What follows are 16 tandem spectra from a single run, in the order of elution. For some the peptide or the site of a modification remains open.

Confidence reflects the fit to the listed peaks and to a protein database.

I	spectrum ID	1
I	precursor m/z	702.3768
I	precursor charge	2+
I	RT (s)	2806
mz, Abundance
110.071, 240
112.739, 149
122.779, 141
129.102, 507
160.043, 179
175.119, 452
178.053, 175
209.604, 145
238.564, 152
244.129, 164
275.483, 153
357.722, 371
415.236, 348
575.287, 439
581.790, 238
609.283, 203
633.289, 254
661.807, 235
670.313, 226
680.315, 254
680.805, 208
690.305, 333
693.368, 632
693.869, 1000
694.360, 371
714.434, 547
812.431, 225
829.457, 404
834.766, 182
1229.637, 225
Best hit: KLMSDN[Deamidated]GVRVQR (0.70)
Matched peaks: y1 175.12 | y6^2 357.72 | y7^2 415.24 | b5 575.29 | y10^2 581.79 | b6 690.31 | precursor-18^2 693.37 | precursor-17^2 693.87 | y6 714.43 | y7-17 812.43 | y7 829.46 | b11 1229.64

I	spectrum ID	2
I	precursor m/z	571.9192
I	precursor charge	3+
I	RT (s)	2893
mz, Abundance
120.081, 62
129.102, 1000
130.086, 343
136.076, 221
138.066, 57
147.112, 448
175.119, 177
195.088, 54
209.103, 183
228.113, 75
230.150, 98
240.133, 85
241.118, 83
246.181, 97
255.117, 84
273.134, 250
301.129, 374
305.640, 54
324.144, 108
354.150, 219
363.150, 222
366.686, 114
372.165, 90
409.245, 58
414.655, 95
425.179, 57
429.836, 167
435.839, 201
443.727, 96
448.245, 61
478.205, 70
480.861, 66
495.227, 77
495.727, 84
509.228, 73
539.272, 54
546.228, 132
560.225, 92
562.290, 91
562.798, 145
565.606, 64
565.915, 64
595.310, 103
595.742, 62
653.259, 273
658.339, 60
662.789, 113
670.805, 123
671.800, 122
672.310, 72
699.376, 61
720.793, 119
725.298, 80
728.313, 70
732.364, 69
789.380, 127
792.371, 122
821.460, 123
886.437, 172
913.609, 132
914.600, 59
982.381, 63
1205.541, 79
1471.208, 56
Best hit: HYAHTDCPGHADYVK (0.99)
Matched peaks: y1-18 129.10 | y1-17 130.09 | imm. Y 136.08 | y1 147.11 | int GH 195.09 | int AH 209.10 | y2 246.18 | b4^2 255.12 | a2 273.13 | b2 301.13 | b5^2 305.64 | b3-18 354.15 | b6^2 363.15 | y6^2 366.69 | b3 372.17 | y3 409.25 | b7^2 414.66 | int AHTD 425.18 | y8^2 443.73 | int PGHAD 478.21 | y9^2 495.23 | y9^2 13C 495.73 | b4 509.23 | b10^2 560.23 | precursor-18^3 565.92 | y5 595.31 | b11^2 595.74 | b12^2 653.26 | y12-18^2 662.79 | y12^2 671.80 | b6 725.30 | y6 732.36 | y7 789.38 | y8 886.44 | b9 982.38 | y11 1205.54

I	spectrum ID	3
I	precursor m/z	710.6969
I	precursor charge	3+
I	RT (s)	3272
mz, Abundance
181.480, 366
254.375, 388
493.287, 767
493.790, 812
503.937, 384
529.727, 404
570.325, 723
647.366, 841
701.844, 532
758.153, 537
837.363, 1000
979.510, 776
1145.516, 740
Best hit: ATCAPQHGAPGPGPADASKVVAK (0.60)
Matched peaks: y10^2 493.29 | y10^2 13C 493.79 | y12^2 570.33 | y14^2 647.37 | b9 837.36 | y21^2 979.51 | b13 1145.52

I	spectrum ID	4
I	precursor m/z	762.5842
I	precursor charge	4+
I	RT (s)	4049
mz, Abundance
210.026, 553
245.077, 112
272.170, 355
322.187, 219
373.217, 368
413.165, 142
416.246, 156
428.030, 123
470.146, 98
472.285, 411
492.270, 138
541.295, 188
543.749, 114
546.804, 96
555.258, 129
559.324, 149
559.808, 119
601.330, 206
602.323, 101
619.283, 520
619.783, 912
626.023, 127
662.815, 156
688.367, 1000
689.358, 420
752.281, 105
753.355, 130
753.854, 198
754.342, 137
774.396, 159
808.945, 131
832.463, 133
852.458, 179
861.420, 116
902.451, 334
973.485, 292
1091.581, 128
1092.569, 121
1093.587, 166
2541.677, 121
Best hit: KVTSPSSSSSSSSSDSESDDEADVSEVTPR via the M+1 peak (0.90)
Matched peaks: y2 272.17 | y3 373.22 | b4 416.25 | y4 472.29 | y5 601.33 | y6 688.37 | b8 774.40 | b9 861.42 | y8 902.45 | y9 973.49

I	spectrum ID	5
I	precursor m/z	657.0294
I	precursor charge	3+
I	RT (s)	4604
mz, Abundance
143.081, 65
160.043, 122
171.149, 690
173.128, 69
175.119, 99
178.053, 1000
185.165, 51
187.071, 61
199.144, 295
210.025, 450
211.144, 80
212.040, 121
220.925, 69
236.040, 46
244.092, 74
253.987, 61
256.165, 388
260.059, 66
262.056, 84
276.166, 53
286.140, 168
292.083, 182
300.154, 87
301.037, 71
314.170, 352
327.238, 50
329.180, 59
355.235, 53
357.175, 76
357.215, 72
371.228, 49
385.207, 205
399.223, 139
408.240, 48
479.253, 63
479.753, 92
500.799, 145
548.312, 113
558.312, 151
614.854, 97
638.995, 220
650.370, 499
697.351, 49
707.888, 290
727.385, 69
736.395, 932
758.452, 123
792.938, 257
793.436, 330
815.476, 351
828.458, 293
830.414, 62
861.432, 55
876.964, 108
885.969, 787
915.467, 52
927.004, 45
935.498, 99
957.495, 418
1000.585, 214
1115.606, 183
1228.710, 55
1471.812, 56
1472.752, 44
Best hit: VVDALGN[Deamidated]AIDGKGPIGSKTR (0.99)
Matched peaks: a2 171.15 | y1 175.12 | int DA 187.07 | b2 199.14 | int PI 211.14 | int GN[Deamidated]A 244.09 | y2 276.17 | int VDA 286.14 | int DAL 300.15 | b3 314.17 | int DALG 357.18 | a4 357.22 | b4 385.21 | int VDAL 399.22 | y8^2 408.24 | y10^2 500.80 | y5 548.31 | y11^2 558.31 | y12^2 614.85 | y13^2 650.37 | y14^2 707.89 | y15-18^2 727.39 | y15^2 736.40 | y7 758.45 | y16^2 792.94 | y16^2 13C 793.44 | y8 815.48 | y17^2 828.46 | y18-18^2 876.96 | y18^2 885.97 | y19^2 935.50 | y10 1000.59 | y11 1115.61 | y12 1228.71

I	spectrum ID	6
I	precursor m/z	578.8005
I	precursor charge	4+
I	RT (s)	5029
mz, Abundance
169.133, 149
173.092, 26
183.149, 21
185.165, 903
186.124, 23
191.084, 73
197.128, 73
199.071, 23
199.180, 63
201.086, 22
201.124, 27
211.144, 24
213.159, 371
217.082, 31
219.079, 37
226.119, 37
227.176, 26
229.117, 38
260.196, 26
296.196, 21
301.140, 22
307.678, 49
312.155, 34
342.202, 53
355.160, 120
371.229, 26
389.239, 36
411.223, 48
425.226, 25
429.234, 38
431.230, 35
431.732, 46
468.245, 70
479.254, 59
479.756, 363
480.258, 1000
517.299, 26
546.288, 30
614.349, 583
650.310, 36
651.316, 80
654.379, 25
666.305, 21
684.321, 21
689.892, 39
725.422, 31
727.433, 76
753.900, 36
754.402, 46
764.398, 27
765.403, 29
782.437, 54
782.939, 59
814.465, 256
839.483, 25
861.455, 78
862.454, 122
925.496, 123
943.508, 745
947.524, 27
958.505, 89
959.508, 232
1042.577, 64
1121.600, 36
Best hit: SMAEDTINAAVKTHNLKAGPSR via the M+1 peak (0.55)
Matched peaks: a2 191.08 | b2 219.08 | y12^2 654.38 | y13^2 689.89 | y14^2 725.42 | y15^2 782.44 | y15^2 13C 782.94

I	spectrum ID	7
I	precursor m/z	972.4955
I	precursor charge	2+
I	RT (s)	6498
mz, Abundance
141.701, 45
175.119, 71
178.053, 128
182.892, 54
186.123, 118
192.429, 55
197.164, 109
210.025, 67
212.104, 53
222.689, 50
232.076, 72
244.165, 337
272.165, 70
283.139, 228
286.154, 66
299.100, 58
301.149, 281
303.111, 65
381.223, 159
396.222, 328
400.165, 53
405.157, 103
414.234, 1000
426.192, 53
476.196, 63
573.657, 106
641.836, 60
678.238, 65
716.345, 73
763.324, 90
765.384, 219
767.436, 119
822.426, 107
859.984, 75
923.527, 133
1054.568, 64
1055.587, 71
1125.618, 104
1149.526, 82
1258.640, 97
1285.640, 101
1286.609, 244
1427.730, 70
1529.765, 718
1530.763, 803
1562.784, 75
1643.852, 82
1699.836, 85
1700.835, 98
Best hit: DGKLPFC[Carbamidomethyl]AMGVSSVIHPK via the M+1 peak (0.99)
Matched peaks: int GK 186.12 | int C[Carbamidomethyl]A 232.08 | y2 244.17 | b3-18 283.14 | b3 301.15 | y3 381.22 | b4-18 396.22 | int PFC[Carbamidomethyl] 405.16 | b4 414.23 | int PFC[Carbamidomethyl]A 476.20 | b14-18^2 716.35 | y14^2 765.38 | y7 767.44 | y9 923.53 | y10 1054.57 | y11 1125.62 | y12 1285.64 | y14 1529.77 | y14 13C 1530.76 | b15 1562.78 | b16 1699.84 | b16 13C 1700.84

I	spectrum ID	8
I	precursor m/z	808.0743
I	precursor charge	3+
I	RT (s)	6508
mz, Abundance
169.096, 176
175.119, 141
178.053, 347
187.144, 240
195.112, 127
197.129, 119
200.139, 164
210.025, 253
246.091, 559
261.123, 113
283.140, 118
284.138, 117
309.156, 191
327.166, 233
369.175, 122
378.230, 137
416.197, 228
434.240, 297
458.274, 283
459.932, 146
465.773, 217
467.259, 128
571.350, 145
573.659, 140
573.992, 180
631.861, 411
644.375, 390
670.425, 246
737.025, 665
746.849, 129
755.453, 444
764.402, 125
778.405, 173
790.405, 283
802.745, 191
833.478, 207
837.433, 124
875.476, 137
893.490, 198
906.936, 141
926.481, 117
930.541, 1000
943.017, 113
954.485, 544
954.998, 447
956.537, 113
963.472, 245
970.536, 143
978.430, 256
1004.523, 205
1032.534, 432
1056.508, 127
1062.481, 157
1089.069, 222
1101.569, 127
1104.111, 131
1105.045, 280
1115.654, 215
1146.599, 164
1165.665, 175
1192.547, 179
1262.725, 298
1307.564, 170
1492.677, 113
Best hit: MNLGVGAYRDDN[Deamidated]GKPYVLPSVR (0.90)
Matched peaks: y1 175.12 | b2 246.09 | b4 416.20 | y4 458.27 | y8^2 465.77 | y5 571.35 | y6 670.43 | b14^2 746.85 | y21^3 764.40 | y7 833.48 | y8 930.54 | y17^2 954.49 | y19^2 1032.53 | y20^2 1089.07 | y10 1115.65 | b11 1192.55 | b12 1307.56 | b14 1492.68

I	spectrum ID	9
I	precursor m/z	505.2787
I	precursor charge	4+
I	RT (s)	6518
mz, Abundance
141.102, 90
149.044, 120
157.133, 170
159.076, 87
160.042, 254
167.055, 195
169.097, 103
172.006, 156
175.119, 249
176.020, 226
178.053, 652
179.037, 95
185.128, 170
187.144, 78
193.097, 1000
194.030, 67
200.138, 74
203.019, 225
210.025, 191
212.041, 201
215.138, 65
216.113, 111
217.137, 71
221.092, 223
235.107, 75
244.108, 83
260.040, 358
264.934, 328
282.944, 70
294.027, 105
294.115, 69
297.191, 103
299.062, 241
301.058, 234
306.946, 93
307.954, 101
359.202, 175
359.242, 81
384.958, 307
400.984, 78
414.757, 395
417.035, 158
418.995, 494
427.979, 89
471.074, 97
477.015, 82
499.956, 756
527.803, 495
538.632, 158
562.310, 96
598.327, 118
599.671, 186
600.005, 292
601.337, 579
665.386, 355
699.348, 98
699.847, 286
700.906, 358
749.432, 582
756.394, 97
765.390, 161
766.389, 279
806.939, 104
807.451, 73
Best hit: GYLADPAKFPEARLELAR via the M+1 peak (0.99)
Matched peaks: y1 175.12 | a2 193.10 | b2 221.09 | int PAK 297.19 | y3 359.24 | y7^2 414.76 | y13^3 499.96 | y9^2 527.80 | y16^3 599.67 | y16^3 13C 600.01 | y10^2 601.34 | y11^2 665.39 | y12^2 700.91 | y13^2 749.43 | y14^2 806.94

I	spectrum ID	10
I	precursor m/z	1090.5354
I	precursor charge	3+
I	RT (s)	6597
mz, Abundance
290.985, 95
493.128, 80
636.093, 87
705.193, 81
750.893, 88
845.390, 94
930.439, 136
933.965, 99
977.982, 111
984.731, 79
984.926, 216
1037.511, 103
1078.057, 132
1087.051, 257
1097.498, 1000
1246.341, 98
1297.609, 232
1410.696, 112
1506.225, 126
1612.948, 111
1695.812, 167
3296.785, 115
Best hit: MKETAENYLGHTAKN[Deamidated]AVITVPAYFNDSQR (0.50); alternatively MKETAEN[Deamidated]YLGHTAKNAVITVPAYFNDSQR (0.05)
Too few site-determining ions to place the modification firmly.
Matched peaks, taking the likeliest candidate: b15^2 845.39 | b17^2 930.44 | b18-18^2 977.98 | b19^2 1037.51 | b20-18^2 1078.06 | b20^2 1087.05 | y9 1097.50 | y11 1297.61 | y12 1410.70 | y15 1695.81

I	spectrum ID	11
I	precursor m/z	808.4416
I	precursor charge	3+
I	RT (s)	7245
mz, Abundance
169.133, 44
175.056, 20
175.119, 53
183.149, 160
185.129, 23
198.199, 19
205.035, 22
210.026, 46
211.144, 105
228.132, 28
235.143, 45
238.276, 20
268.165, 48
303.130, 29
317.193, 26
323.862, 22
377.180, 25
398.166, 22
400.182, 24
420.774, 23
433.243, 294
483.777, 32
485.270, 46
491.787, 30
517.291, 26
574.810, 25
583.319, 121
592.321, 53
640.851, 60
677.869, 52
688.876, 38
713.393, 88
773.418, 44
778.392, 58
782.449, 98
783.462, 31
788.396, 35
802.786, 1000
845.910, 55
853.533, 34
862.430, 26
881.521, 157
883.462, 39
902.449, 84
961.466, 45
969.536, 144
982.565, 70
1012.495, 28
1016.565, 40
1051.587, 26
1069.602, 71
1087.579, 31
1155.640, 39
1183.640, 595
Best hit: EGDIVKRTGAIVDVPVGEELLGR via the M+1 peak (0.30)
Matched peaks: y1 175.12 | y9^2 485.27 | y11-18^2 583.32 | y11^2 592.32 | b13^2 677.87 | y7 773.42 | y9 969.54 | y10-17 1051.59 | b21-17^2 1087.58 | y11 1183.64

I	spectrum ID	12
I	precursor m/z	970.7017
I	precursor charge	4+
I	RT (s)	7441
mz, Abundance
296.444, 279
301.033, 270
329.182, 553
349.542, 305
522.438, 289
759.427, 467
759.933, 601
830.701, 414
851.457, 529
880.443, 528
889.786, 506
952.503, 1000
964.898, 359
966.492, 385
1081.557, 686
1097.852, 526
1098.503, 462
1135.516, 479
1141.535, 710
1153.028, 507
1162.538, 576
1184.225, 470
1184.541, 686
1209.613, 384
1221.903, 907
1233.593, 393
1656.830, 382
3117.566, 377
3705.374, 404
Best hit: SQLEESISQLRHYC[Carbamidomethyl]EPYTTWC[Carbamidomethyl]QETYSQTKPK via the M+2 peak (0.55)
Matched peaks: b3 329.18 | y7 851.46 | y8 952.50 | y9 1081.56 | y26^3 1097.85 | b19-18^2 1153.03 | y10 1209.61

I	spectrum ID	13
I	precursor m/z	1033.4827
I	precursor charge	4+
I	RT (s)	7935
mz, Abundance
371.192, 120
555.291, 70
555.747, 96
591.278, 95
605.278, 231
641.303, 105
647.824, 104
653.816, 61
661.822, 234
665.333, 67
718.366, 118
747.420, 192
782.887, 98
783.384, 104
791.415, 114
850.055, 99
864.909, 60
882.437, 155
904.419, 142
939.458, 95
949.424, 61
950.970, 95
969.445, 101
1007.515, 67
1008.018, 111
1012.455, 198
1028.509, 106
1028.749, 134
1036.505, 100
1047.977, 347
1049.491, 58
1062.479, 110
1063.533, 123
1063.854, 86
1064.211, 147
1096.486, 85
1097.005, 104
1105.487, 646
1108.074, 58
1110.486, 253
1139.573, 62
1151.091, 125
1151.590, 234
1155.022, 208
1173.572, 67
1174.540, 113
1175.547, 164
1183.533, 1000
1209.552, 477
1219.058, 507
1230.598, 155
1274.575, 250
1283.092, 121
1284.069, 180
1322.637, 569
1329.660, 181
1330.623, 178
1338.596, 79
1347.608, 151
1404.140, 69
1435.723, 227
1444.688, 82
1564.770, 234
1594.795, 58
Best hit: FLNEHPGGEEVLLEQAGVDASESFEDVGHSSDAREMLK via the M+2 peak (0.99)
Matched peaks: int LEQ 371.19 | b10^2 555.75 | b11^2 605.28 | b5 641.30 | b12^2 661.82 | y12^2 665.33 | b13^2 718.37 | y6 747.42 | b14^2 782.89 | b14^2 13C 783.38 | b16^2 882.44 | y16^2 904.42 | y18^2 1012.46 | y9 1036.51 | y19^2 1047.98 | y20-18^2 1096.49 | y20^2 1105.49 | b10 1110.49 | y21^2 1155.02 | y10 1173.57 | y22-18^2 1174.54 | y22^2 1183.53 | b11 1209.55 | y23^2 1219.06 | y11 1230.60 | y24-17^2 1274.58 | y24^2 1283.09 | b12 1322.64 | y12 1329.66 | y25-18^2 1338.60 | y25^2 1347.61 | y26^2 1404.14 | b13 1435.72 | y13 1444.69 | b14 1564.77

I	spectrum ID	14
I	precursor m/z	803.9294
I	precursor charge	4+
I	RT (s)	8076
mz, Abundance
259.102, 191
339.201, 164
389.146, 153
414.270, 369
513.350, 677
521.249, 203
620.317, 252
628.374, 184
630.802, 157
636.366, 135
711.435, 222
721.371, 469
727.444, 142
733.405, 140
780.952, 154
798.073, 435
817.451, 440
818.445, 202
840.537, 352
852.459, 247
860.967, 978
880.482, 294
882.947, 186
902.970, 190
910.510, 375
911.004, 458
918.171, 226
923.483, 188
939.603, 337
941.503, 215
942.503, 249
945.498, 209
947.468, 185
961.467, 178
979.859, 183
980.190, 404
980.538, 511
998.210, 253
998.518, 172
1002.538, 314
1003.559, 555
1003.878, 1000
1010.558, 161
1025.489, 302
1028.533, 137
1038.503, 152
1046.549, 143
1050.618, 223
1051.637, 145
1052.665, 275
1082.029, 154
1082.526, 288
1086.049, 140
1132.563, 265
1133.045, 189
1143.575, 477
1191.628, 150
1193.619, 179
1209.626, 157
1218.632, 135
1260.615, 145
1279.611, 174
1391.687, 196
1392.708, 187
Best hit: AMADALLERGYSLVSGGTDNHLVLVDLRPK via the M+2 peak (0.90)
Matched peaks: b4 389.15 | y4 513.35 | y5 628.37 | b12-18^2 630.80 | y6 727.44 | y15^2 817.45 | y7 840.54 | y16-17^2 852.46 | y16^2 860.97 | y17^2 910.51 | y17^2 13C 911.00 | y8 939.60 | y27^3 979.86 | y27^3 13C 980.19 | y19^2 1010.56 | y9 1052.67 | b12-18 1260.62 | b13 1391.69

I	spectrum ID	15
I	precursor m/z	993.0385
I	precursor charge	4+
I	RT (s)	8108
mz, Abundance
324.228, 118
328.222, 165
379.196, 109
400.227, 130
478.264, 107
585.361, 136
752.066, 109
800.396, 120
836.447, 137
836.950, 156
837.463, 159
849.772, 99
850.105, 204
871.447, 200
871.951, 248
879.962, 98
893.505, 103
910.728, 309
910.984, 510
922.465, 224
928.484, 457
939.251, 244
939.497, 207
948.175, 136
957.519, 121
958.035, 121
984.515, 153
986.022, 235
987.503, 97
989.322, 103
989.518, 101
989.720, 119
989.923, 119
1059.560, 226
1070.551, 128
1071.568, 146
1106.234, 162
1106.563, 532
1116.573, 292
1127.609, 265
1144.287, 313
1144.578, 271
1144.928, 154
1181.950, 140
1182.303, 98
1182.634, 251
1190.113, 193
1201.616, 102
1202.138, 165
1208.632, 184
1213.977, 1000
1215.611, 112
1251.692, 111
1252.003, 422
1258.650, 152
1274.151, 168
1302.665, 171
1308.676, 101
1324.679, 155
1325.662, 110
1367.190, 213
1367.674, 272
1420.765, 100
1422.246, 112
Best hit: TIIPLISQC[Carbamidomethyl]TPKVDFPQDQLATLTGRIQEAGTEVVK via the M+2 peak (0.35); alternatively TIIPLISQC[Carbamidomethyl]TPKVDFPQDQLTALTGRIQEAGTEVVK via the M+2 peak (0.35)
More than one sequence is compatible with the scan.
Matched peaks, taking the likeliest candidate: int IIP 324.23 | b3 328.22 | y21^3 752.07 | y16^2 836.95 | y17^2 893.51 | y33^4 910.73 | y33^4 13C 910.98 | y18^2 957.52 | y20-17^2 1070.55 | y30^3 1106.23 | y30^3 13C 1106.56 | b10 1127.61 | y33^3 1213.98 | y34^3 1251.69 | y23^2 1258.65 | y26^2 1420.77

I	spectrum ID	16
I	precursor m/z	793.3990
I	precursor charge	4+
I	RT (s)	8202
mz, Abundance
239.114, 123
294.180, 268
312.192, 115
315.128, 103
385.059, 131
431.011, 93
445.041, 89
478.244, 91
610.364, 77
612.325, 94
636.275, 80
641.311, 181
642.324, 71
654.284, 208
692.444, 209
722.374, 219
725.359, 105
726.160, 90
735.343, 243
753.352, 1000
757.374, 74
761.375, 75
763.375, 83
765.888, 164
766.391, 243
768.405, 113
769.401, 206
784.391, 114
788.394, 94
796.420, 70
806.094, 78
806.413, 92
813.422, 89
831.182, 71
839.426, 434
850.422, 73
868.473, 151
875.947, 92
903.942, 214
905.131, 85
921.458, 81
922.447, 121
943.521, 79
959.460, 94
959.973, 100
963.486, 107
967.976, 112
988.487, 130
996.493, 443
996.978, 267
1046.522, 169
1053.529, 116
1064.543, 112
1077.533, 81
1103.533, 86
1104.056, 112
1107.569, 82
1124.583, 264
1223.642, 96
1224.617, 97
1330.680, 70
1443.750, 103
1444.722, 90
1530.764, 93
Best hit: THTQDAVPLTLGQEFSGYVQQVKYAMTR via the M+2 peak (0.70); alternatively THTQDAVPLTLGQ[Deamidated]EFSGYVQQVKYAMTR via the M+1 peak (0.30)
The 1 Da shift has two readings: isotope or deamidation.
Matched peaks, taking the likeliest candidate: b2 239.11 | int PLT-18 294.18 | int PLT 312.19 | int QDA 315.13 | y4 478.24 | y10^2 612.33 | b6-18 636.28 | y5 641.31 | b6 654.28 | y12^2 722.37 | a7 725.36 | b7-18 735.34 | b7 753.35 | y13-17^2 757.37 | y13^2 765.89 | y13^2 13C 766.39 | y6 769.40 | precursor-18^4 788.39 | y21^3 806.09 | y14^2 839.43 | b8 850.42 | y7 868.47 | y15^2 903.94 | b25^3 921.46 | y16-17^2 959.46 | b9 963.49 | y16^2 967.98 | y17^2 996.49 | b10-18 1046.52 | b10 1064.54 | y19^2 1103.53 | y9-17 1107.57 | y9 1124.58 | y10 1223.64 | y12 1443.75 | y13 1530.76

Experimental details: Organisms in this study: Homo sapiens and Mus musculus. Peptides were generated by digestion with trypsin. The spectra were recorded on Q Exactive.